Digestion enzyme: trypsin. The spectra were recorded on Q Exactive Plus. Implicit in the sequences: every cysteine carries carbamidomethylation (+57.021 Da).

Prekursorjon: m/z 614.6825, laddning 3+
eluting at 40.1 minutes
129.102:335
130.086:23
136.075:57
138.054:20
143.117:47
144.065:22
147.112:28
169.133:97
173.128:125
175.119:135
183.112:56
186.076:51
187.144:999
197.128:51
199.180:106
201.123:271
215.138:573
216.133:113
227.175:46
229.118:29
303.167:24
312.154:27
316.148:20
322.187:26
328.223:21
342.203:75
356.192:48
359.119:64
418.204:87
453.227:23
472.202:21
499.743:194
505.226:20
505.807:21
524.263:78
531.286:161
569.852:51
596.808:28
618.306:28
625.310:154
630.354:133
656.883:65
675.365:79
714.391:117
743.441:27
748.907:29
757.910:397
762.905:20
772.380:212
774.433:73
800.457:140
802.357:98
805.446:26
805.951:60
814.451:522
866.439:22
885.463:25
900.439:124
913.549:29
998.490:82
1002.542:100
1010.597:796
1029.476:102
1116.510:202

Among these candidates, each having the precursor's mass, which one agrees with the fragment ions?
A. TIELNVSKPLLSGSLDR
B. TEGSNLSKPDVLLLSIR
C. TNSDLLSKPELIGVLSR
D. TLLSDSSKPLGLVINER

D.

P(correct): 0.99
Assignments: 173.128 [int LS-CO], 175.119 [y_1], 183.112 [int LS-H2O], 187.144 [a_2], 197.128 [b_2-H2O], 199.180 [int LL-CO], 201.123 [int LS], 215.138 [b_2], 216.133 [int SK], 227.175 [int LL], 303.167 [int SSK], 316.148 [int LSD], 328.223 [b_3], 418.204 [y_3], 505.807 [y_9^2], 531.286 [y_4], 569.852 [y_10^2], 630.354 [y_5], 656.883 [y_12^2], 714.391 [y_13^2], 743.441 [y_6], 748.907 [y_14-H2O^2], 757.910 [y_14^2], 800.457 [y_7], 805.446 [y_15-H2O^2], 805.951 [y_15-NH3^2], 814.451 [y_15^2], 913.549 [y_8], 1010.597 [y_9]